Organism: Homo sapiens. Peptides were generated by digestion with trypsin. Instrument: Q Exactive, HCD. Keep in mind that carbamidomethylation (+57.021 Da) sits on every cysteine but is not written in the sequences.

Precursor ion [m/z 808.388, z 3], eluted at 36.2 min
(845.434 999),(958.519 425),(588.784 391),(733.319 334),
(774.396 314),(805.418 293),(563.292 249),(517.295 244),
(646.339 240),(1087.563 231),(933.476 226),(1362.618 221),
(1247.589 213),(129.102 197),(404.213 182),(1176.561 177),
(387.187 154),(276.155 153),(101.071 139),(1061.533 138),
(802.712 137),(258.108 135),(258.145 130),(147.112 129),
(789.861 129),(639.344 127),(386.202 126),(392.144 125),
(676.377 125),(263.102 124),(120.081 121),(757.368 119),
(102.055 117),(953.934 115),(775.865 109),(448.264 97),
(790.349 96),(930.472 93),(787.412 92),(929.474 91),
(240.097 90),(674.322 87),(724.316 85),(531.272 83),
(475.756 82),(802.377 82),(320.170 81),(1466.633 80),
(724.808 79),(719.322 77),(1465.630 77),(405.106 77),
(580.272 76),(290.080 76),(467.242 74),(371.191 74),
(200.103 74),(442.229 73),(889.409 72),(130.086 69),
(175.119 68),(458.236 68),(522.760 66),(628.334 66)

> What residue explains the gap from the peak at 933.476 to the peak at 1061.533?
The difference is 128.057, which corresponds to glutamine (Q), residue mass 128.059.

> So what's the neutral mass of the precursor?
A neutral mass of 2422.142 Da follows from (m/z − 1.00728) × 3.

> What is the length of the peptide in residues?
Number of residues: 19.

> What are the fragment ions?
y1+ = 147.112; y2+ = 276.155; y3+ = 404.213; y4+ = 517.295; y5+ = 646.339; y6+ = 774.396; y7+ = 845.434; y8+ = 958.519; y9+ = 1087.563; y10+ = 1247.589; y11+ = 1362.618; b2+ = 320.170; b3+ = 448.264; b4+ = 563.292; b5+ = 676.377; b6+ = 805.418; b7+ = 933.476; b7++ = 467.242; b8+ = 1061.533; b8++ = 531.272; b9+ = 1176.561; b9++ = 588.784; b11+ = 1465.630; b11++ = 733.319; b12++ = 789.861; b14++ = 889.409; b15++ = 953.934; y1-H2O+ = 129.102; y1-NH3+ = 130.086; y2-H2O+ = 258.145; y3-H2O+ = 386.202; y3-NH3+ = 387.187; y5-H2O+ = 628.334; y6-NH3+ = 757.368; b6-H2O+ = 787.412; b7-H2O++ = 458.236; b8-NH3++ = 522.760; b9-NH3++ = 580.272; b11-H2O++ = 724.316; b11-NH3++ = 724.808; precursor-H2O+++ = 802.377; precursor-NH3+++ = 802.712; int. AQ = 200.103; int. EQ-H2O = 240.097; int. EQ = 258.108; int. CE = 290.080; int. LEQ = 371.191; int. DCE = 405.106; int. EIAQ = 442.229; imm. Q = 101.071; imm. E = 102.055; b11+ 13C = 1466.633

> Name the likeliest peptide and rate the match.
RYKDLEQQDCEIAQEIQEK
Confidence: 99%
Competing matches: nothing close